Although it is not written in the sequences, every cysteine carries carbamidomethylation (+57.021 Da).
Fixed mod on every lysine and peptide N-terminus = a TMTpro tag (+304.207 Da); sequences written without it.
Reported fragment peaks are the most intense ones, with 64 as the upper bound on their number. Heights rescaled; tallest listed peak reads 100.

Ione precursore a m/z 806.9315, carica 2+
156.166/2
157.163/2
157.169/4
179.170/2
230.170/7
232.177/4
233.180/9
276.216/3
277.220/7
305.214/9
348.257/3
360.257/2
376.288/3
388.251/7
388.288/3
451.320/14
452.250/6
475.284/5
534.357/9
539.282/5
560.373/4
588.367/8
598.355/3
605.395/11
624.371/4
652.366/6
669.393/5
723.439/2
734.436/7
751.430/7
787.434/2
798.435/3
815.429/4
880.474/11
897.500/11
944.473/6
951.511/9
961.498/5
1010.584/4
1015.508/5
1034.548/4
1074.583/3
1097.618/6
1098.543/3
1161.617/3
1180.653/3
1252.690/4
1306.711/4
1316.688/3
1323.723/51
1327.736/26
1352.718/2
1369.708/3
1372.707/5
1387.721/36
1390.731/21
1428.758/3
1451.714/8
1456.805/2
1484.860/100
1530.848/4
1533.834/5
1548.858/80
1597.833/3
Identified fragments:
m/z 451.32: y1 +K
m/z 598.36: y2 +M[+15.9949]
m/z 669.39: y3 +A
m/z 798.44: y4 +E
m/z 961.50: y5 +Y
m/z 1074.58: y6 +I
m/z 1161.62: y7 +S
m/z 452.25: b1 +M[+15.9949]
m/z 539.28: b2 +S
m/z 652.37: b3 +I
m/z 815.43: b4 +Y
m/z 944.47: b5 +E
m/z 1015.51: b6 +A
m/z 534.36: y2-CH4SO
m/z 605.40: y3-CH4SO
m/z 734.44: y4-CH4SO
m/z 897.50: y5-CH4SO
m/z 1010.58: y6-CH4SO
m/z 1097.62: y7-CH4SO
m/z 475.28: b2-CH4SO
m/z 588.37: b3-CH4SO
m/z 751.43: b4-CH4SO
m/z 880.47: b5-CH4SO
m/z 951.51: b6-CH4SO
m/z 1098.54: b7-CH4SO
m/z 624.37: a3
m/z 787.43: a4
m/z 305.21: cleaved tag
Top hit: M[+15.9949]SIYEAM[+15.9949]K
Est. probability: 90%
Mods: oxidation on M1 and oxidation on M7; Elemental formula: C58[13C]14H119N11[15N]4O21S2; Mass error: -0.8 ppm; Bonds covered: 7 of 7; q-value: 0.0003; Taxon: Python bivittatus; Order taken from the database: none

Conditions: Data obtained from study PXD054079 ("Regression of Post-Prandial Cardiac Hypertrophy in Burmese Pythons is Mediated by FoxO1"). Sample organism: Python bivittatus. Sample details: material: heart ventricle tissue; mixed: pooled feeding timepoints (TMT multiplex). Protease for the digest: trypsin. The spectra were recorded on Q Exactive HF-X. The software merged each recognised isotope cluster into one peak at charge 1.